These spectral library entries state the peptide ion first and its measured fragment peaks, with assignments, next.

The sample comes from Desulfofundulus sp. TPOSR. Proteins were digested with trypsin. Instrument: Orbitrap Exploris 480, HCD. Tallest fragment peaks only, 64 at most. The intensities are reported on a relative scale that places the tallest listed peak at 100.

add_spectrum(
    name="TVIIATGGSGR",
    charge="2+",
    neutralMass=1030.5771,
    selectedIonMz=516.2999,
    mz=[101.0717,102.0559,104.0539,110.0721,120.0812,129.1025,136.0767,147.1134,158.0939,173.1291,175.1195,185.1668,199.1812,201.1242,213.1616,217.0984,219.1511,227.1772,245.0939,262.1197,269.1305,269.1892,272.1725,287.1378,298.2129,314.2090,333.1601,350.2150,350.6974,376.1972,385.2568,385.7318,393.7364,407.2369,427.2939,433.2169,434.2376,442.7527,467.2689,499.2836,504.2934,507.2813,507.7840,513.3561,534.2655,554.7474,587.2881,605.3024,642.3995,685.4209,699.4184,700.4099,701.4304,718.3867,732.4150,760.4079,769.4435,770.4531,786.4650,831.4724,867.4828,876.4906,884.4957,895.4687],
    RelativeIntensity=[4,3,3,4,38,14,4,3,4,72,20,5,18,70,4,8,7,10,3,18,4,3,14,4,2,30,4,4,3,4,8,16,4,3,4,22,6,18,7,6,3,4,12,9,42,4,6,100,4,3,27,10,3,73,3,3,7,29,7,59,3,3,6,8],
    assignment=["","","","","","","","","y1-NH3","a2","y1","int(VI-CO)","int(II-CO)","b2","int(VI)","","","int(II)","","","","","","int(ATGG)","int(IIA)","b3","","","","y4","","","","y9-H2O^2+","b4","y5","","","","","","","parent-NH3^2+","","y6","","y7-H2O","y7","","","","","","y8","","","","","","y9","","","",""]
)
P(correct): 0.99

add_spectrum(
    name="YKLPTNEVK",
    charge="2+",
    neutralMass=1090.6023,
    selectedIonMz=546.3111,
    mz=[101.1078,129.1027,130.0869,133.0617,136.0762,147.1135,197.1660,224.1766,241.1564,242.1874,246.1817,247.1469,252.1719,270.1826,275.1398,292.1668,292.2082,313.1520,344.1893,345.1438,375.2261,387.2415,388.2305,405.2511,414.1970,442.1945,464.7777,465.7926,466.2952,489.2706,513.2664,524.2344,528.7963,533.2758,534.2720,537.3068,537.8018,541.2626,555.2789,590.3174,626.3477,654.3469,669.3620,670.3495,687.3697,717.4020,748.4016,782.4424,783.4361,800.4544,800.6483,846.4288,849.4490,928.5469,945.5040,962.5226],
    RelativeIntensity=[1,86,2,3,12,4,3,2,3,3,5,4,1,17,5,28,1,1,3,1,1,8,3,28,2,11,6,1,2,3,1,1,1,3,1,2,3,8,4,4,1,3,3,3,100,2,1,4,3,65,2,2,5,4,2,2],
    assignment=["Imm-K","y1-H2O","y1-NH3","","Imm-Y","y1","","","","int(KL)","y2","","","","b2-NH3","b2","","int(PTN)","y6^2+","int(TNE)","y3","b3-H2O","b3-NH3","b3","","int(PTNE)","y8^2+","","","y4","","","","","","parent-H2O^2+","parent-NH3^2+","int(PTNEV)","","y5","","","y6-H2O","y6-NH3","y6","b6","","y7-H2O","y7-NH3","y7","","b7","","y8","b8",""]
)
P(correct): 0.99